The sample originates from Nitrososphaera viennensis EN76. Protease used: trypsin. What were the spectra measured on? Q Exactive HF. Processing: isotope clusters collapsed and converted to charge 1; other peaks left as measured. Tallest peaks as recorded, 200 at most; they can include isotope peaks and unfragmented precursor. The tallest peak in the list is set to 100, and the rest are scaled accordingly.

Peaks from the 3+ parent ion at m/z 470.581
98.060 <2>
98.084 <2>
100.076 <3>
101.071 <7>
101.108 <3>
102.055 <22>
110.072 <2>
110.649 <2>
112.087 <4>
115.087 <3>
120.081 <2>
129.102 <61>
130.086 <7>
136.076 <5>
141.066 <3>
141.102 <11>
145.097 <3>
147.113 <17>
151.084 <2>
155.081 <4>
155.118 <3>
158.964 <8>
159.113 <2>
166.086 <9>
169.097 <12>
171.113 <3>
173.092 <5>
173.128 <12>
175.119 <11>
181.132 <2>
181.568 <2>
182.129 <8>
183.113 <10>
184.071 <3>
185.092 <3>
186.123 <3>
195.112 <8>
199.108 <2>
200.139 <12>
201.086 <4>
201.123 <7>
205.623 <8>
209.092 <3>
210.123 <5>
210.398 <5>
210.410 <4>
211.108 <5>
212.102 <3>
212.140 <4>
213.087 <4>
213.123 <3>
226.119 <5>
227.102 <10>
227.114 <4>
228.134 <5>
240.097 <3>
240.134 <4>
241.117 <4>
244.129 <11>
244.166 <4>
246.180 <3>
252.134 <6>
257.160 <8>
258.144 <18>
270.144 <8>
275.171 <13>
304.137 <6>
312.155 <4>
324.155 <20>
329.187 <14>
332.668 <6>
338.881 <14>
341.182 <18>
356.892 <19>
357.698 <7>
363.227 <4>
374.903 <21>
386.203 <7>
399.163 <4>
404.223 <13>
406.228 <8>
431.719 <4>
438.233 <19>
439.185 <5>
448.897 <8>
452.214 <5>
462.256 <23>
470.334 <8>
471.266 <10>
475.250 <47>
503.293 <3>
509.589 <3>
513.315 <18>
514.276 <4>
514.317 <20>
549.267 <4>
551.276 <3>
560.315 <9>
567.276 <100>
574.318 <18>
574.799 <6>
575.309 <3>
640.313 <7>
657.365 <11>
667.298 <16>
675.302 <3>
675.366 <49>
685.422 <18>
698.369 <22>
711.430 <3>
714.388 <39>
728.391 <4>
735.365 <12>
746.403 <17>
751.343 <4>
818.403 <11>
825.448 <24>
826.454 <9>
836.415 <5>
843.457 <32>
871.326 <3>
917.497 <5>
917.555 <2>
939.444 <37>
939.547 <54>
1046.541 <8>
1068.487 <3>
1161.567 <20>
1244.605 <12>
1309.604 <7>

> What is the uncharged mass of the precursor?
The m/z less the proton mass (1.00728), all multiplied by 3, is 1408.721 Da.

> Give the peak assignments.
147.113 y1, 275.171 y2, 475.250 y4, 574.318 y5, 675.366 y6, 746.403 y7, 843.457 y8, 244.129 b2, 341.182 b3, 438.233 b4, 567.276 b5, 332.668 b6 2+, 735.365 b7, 836.415 b8, 129.102 y1-H2O, 130.086 y1-NH3, 257.160 y2-H2O, 258.144 y2-NH3, 386.203 y3-H2O, 728.391 y7-H2O, 825.448 y8-H2O, 574.799 y11-H2O 2+, 226.119 b2-H2O, 227.102 b2-NH3, 324.155 b3-NH3, 211.108 b4-NH3 2+, 549.267 b5-H2O, 818.403 b8-H2O, 101.108 a1, 141.102 internal PA-CO, 145.097 internal AT-CO, 155.081 internal AT-H2O, 169.097 internal PA, 171.113 internal VA, 173.092 internal AT, 173.128 internal TV-CO, 183.113 internal TV-H2O, 185.092 internal DP-CO, 195.112 internal PP, 201.086 internal AE, 201.123 internal TV, 213.087 internal DP, 252.134 internal PAT-H2O, 270.144 internal PAT, 439.185 internal DPPE, 101.071 imm. Q, 102.055 imm. E, 826.454 y8-H2O isotope

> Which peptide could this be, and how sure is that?
* KDPPEPATVAEQK, very strong

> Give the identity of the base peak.
m/z 567.276 represents b5, namely the first 5 residues (KDPPE), charge 1+.

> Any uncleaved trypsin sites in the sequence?
1, C-terminal to K1.

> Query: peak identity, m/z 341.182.
That peak, m/z 341.182, is b3: the first 3 residues (KDP), charge 1+.

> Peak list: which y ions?
y1, y2, y4, y5, y6, y7 and y8.